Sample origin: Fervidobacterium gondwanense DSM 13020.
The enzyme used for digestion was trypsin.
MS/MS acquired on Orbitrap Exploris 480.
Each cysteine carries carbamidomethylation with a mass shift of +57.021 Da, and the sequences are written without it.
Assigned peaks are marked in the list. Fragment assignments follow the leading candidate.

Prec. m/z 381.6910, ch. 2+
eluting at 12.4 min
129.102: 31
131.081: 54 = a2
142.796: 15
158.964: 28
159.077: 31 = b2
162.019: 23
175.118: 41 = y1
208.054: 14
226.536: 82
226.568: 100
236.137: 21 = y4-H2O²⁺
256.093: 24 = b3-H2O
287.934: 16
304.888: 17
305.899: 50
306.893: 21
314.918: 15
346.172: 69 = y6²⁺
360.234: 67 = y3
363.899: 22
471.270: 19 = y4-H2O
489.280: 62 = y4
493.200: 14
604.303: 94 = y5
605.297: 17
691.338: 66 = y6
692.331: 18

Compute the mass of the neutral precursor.
Taking the proton mass 1.00728 off the m/z and then multiplying by 2 gives 761.367 Da.

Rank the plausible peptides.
{"ASDEGKR": "99%"}

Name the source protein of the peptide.
Aspartate--tRNA ligase (aspS, A0A1M7SV08), residues 12 to 18.

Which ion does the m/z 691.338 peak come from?
m/z 691.338 is due to y6, that is, the last 6 residues (SDEGKR), charge 1+.

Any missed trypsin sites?
1, C-terminal to K6.

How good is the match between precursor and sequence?
The mass error is +0.9 ppm, as the calculated m/z is 381.6907.